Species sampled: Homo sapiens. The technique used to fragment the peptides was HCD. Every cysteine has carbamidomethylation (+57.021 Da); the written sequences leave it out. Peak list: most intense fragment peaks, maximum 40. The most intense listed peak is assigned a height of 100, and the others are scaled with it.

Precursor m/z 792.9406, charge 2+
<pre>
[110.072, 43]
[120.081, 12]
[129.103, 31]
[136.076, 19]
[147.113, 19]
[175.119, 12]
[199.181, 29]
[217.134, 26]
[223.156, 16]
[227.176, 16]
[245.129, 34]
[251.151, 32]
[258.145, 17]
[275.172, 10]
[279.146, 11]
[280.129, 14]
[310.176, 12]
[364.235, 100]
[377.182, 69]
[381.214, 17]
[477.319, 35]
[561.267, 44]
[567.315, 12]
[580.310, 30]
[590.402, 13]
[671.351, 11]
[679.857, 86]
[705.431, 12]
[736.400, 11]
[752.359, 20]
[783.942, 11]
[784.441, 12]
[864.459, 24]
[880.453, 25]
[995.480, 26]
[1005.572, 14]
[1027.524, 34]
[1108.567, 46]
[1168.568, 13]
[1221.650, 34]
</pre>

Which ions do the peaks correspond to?
y1 +K = 147.113, y2 +Q = 275.172, y5 +FGT = 580.310, y7 +GD = 752.359, y8 +K = 880.453, y9 +D = 995.480, y10 +L = 1108.567, y11 +L = 1221.650, y12(2+) +H = 679.857, y13(2+) +I = 736.400, b2 +II = 227.176, b3 +H = 364.235, b4 +L = 477.319, b5 +L = 590.402, b6 +D = 705.431, b9 +KGD = 1005.572, y1-H2O = 129.103, y2-NH3 = 258.145, a2 = 199.181, parent-H2O(2+) = 783.942, int. IH-CO = 223.156, int. IH = 251.151, immonium H = 110.072, immonium F = 120.081, parent-H2O(2+) isotope = 784.441

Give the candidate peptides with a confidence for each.
IIHLLDKGDFGTQK
Reliability: very high, 99%

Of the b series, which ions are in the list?
b2, b3, b4, b5, b6 and b9.